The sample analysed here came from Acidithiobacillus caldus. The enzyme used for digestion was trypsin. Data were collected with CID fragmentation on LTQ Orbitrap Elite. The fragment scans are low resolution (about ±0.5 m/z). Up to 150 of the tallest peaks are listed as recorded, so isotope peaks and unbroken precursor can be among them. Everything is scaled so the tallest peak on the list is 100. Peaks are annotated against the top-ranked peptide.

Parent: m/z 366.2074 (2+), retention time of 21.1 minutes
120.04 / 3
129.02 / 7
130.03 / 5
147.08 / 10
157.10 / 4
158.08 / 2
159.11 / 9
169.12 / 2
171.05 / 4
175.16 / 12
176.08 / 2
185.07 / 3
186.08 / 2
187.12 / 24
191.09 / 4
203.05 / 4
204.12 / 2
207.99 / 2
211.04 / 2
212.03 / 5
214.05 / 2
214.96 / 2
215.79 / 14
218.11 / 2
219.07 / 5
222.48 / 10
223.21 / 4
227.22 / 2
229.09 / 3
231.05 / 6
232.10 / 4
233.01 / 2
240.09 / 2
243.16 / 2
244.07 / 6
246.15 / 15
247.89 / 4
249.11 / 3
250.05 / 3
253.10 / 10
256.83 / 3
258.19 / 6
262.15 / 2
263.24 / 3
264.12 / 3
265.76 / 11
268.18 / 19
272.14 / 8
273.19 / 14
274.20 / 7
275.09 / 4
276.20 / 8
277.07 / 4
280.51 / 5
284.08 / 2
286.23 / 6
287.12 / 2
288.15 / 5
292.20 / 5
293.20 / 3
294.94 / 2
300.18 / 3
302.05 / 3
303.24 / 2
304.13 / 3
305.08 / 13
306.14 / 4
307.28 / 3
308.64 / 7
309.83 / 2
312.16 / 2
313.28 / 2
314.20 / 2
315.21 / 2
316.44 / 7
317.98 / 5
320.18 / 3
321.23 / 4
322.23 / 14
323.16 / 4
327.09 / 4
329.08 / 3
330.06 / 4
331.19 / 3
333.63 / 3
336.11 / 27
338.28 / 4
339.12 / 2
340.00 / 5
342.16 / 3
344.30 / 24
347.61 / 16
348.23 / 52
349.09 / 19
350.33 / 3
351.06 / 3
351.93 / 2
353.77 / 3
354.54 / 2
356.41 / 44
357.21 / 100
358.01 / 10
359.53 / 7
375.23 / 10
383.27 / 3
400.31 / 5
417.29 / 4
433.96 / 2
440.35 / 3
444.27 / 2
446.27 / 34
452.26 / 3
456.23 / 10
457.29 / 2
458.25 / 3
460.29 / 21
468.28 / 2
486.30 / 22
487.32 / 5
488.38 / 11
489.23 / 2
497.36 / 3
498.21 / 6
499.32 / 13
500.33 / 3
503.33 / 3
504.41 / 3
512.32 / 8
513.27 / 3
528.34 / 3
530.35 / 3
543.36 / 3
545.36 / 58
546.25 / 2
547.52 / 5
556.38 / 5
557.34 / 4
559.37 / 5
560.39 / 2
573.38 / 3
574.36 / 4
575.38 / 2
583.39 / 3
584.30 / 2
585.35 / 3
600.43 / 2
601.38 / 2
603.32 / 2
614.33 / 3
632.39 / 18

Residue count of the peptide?
A total of 7 residues.

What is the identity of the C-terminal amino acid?
It is arginine (R).

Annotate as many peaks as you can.
  175.16 y1 +R
  246.15 y2 +A
  375.23 y3 +E
  446.27 y4 +A
  545.36 y5 +V
  273.19 y5²⁺
  632.39 y6 +S
  187.12 b2 +VS
  286.23 b3 +V
  486.30 b5 +AE
  268.18 b3-H2O
  468.28 b5-H2O
  159.11 a2
  258.19 a3
  487.32 b5 isotope
  546.25 y5 isotope

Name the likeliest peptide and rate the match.
VSVAEAR
Posterior probability: 99%

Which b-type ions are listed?
b2, b3 and b5.

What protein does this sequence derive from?
ATP-dependent protease ATPase subunit HslU (hslU, A0A1E7YJI6), residues 213 to 219 (not unique: other genes encoding it, 1).